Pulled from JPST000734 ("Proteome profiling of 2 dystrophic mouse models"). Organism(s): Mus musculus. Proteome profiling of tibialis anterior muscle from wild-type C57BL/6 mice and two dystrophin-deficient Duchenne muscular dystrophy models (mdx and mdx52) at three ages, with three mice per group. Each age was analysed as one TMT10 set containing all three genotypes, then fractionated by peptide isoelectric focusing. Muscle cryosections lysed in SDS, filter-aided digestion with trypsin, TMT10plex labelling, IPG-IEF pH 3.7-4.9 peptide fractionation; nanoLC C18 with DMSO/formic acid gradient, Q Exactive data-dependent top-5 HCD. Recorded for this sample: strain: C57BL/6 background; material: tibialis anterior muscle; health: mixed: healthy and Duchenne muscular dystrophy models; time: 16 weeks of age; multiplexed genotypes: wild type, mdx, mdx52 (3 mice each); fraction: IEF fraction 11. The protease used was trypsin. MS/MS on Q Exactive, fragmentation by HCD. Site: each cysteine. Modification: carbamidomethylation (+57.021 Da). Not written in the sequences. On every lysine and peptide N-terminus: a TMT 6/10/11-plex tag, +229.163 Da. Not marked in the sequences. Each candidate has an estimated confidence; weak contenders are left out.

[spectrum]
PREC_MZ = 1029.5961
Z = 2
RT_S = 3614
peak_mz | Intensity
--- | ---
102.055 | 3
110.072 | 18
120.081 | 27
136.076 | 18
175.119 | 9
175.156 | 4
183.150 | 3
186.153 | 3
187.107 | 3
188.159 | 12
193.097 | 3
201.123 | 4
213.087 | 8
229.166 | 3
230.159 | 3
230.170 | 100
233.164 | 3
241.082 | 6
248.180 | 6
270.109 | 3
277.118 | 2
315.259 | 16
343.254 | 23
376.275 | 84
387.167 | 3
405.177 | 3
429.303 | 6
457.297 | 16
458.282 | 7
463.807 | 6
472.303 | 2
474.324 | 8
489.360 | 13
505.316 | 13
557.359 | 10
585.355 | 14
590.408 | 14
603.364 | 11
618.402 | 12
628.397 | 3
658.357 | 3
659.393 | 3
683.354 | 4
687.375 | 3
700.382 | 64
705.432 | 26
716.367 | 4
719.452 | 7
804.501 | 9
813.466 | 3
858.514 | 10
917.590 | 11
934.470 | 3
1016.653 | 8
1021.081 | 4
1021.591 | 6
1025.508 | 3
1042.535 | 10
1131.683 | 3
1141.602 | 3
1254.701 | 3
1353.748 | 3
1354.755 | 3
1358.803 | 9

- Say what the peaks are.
  376.275,y(1) +K
505.316,y(2) +E
618.402,y(3) +L
705.432,y(4) +S
804.501,y(5) +V
917.590,y(6) +L
1016.653,y(7) +V
1131.683,y(8) +D
1358.803,y(10) +LN
343.254,b(1) +L
457.297,b(2) +N
585.355,b(3) +Q
700.382,b(4) +N[Deamidated]
813.466,b(5) +L
1042.535,b(7) +ND
1141.602,b(8) +V
1353.748,b(10) +LV
683.354,b(4)-NH3
1025.508,b(7)-NH3
315.259,a(1)
429.303,a(2)
557.359,a(3)
1021.081,parent-NH3++
187.107,int. VS
201.123,int. SL
102.055,imm E
230.170,whole tag
1021.591,parent-NH3++ isotope
1354.755,b(10) isotope

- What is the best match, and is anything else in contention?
  LNQN[Deamidated]LNDVLVSLEK (confident)

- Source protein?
  Myc box-dependent-interacting protein 1 (Bin1, O08539), residues 259 to 272.

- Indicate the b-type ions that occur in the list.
  b1, b2, b3, b4, b5, b7, b8 and b10.